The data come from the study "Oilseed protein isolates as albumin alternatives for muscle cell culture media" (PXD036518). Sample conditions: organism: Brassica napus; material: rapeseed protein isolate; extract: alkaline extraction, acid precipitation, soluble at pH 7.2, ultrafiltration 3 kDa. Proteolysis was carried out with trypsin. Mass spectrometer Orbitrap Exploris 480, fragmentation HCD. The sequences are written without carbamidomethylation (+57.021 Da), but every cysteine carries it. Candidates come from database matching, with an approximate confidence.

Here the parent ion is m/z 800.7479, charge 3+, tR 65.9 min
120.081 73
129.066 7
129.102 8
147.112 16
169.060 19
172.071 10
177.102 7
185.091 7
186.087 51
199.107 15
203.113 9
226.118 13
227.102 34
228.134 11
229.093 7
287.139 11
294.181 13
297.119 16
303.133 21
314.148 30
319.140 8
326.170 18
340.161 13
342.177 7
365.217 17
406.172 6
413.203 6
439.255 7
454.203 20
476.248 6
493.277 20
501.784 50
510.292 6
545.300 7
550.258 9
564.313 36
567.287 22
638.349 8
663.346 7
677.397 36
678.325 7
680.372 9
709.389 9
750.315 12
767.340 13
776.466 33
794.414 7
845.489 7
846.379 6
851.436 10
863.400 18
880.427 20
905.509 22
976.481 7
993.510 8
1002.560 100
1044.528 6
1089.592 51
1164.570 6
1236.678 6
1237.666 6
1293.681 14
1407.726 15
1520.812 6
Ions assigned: 147.112 [y(1)]; 294.181 [y(2)]; 365.217 [y(3)]; 493.277 [y(4)]; 564.313 [y(5)]; 677.397 [y(6)]; 776.466 [y(7)]; 905.509 [y(8)]; 1002.560 [y(9)]; 501.784 [y(9)++]; 1089.592 [y(10)]; 545.300 [y(10)++]; 1293.681 [y(12)]; 1407.726 [y(13)]; 1520.812 [y(14)]; 186.087 [b(2)]; 314.148 [b(3)]; 767.340 [b(7)]; 880.427 [b(8)]; 993.510 [b(9)]; 1164.570 [b(11)]; 129.102 [y(1)-H2O]; 476.248 [y(4)-NH3]; 169.060 [b(2)-NH3]; 297.119 [b(3)-NH3]; 750.315 [b(7)-NH3]; 863.400 [b(8)-NH3]; 976.481 [b(9)-NH3]; 172.071 [NG internal]; 185.091 [SP internal]; 199.107 [PE-CO internal]; 226.118 [QP internal]; 227.102 [PE internal]; 228.134 [NI internal]; 229.093 [NN internal]; 319.140 [NGF internal]; 326.170 [PEV internal]; 340.161 [PQN internal]; 342.177 [NNI internal]; 406.172 [NGFS internal]; 413.203 [SPEV internal]; 439.255 [PEVL internal]; 454.203 [PQNN internal]; 510.292 [PEVLA internal]; 567.287 [PQNNI internal]; 638.349 [PEVLAQ internal]; 680.372 [PQNNIL internal]; 120.081 [F immonium]
Peptide matches:
* GQQPQNNILNGFSPEVLAQAFK (high)
Modifications: none
Mass error: -0.6 ppm
Explained intensity: 88%
Backbone bonds with an ion: 17 of 21
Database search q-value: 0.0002